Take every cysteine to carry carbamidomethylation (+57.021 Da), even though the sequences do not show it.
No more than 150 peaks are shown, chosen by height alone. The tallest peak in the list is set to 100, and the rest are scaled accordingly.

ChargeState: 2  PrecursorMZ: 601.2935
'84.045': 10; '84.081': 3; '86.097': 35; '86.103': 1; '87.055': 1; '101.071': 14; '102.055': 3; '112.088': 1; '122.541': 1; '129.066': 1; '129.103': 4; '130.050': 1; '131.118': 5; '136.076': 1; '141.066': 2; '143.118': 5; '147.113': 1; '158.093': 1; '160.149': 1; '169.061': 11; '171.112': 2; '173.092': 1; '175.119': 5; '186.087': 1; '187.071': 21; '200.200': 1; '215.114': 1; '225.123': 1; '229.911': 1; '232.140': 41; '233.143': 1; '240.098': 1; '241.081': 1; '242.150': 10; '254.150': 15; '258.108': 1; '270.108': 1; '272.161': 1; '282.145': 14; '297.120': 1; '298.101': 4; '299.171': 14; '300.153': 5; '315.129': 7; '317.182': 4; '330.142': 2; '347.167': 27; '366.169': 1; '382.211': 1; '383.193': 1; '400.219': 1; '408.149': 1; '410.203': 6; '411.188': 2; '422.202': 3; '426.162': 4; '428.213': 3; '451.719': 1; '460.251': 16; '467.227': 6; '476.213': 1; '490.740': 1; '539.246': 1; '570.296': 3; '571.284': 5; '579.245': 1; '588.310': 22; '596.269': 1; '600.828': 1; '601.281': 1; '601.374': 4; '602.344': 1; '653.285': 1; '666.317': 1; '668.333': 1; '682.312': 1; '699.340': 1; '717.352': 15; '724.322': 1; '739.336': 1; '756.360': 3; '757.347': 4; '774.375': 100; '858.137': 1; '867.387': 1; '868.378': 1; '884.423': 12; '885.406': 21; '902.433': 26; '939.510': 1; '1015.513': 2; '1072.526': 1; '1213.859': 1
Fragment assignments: [(774.38, "y7"), (232.14, "y2"), (86.10, "Imm-L/I"), (347.17, "y3"), (902.43, "y8"), (588.31, "y5"), (187.07, "b2"), (885.41, "y8-NH3"), (460.25, "y4"), (717.35, "y6"), (299.17, "internal-GLQ"), (101.07, "Imm-Q"), (282.15, "b3-H2O"), (884.42, "y8-H2O"), (169.06, "b2-H2O"), (242.15, "internal-LQ"), (84.05, "Imm-E-H2O"), (315.13, "internal-QGE"), (467.23, "b5-H2O"), (410.20, "b4-H2O"), (143.12, "internal-GL-CO"), (571.28, "y5-NH3"), (300.15, "b3"), (175.12, "y1"), (757.35, "y7-NH3"), (756.36, "y7-H2O"), (570.30, "y5-H2O"), (428.21, "b4"), (102.06, "a1"), (1015.51, "y9"), (171.11, "internal-GL"), (330.14, "y3-NH3"), (411.19, "b4-NH3"), (158.09, "y1-NH3"), (699.34, "y6-H2O"), (272.16, "a3"), (233.14, "y2 M+1"), (258.11, "internal-EQ"), (240.10, "internal-EQ-H2O"), (215.11, "y2-NH3"), (297.12, "internal-QGE-H2O"), (596.27, "b6-H2O"), (186.09, "internal-QG"), (451.72, "y8^2+"), (112.09, "Imm-R-NH3"), (724.32, "b7-H2O"), (400.22, "a4")]
Ranked matches: {"EGLQGEQIDGR": 0.99}
Modifications: none | Formula: C48H80N16O20 | Calculated mass: 1200.5735 Da | Error: -0.9 ppm | Cleavages seen: 9 of 10 | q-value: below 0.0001 | Protein match: RRM domain-containing protein (BJF96_g9588, A0A2J8E242) | Location: 136-146 | Organism: Verticillium dahliae | Observed mass: 1200.572 Da

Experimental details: This one is from Verticillium dahliae JR2. Recorded for this sample: strain: JR2; material: mycelium; medium: potato dextrose medium; time: 72 h growth; extract: GFP-Trap affinity pull-down. The protein sample was treated with trypsin for digestion. Which instrument? Q Exactive HF. Fragment peaks have been charge-reduced to 1+ wherever their charge could be determined.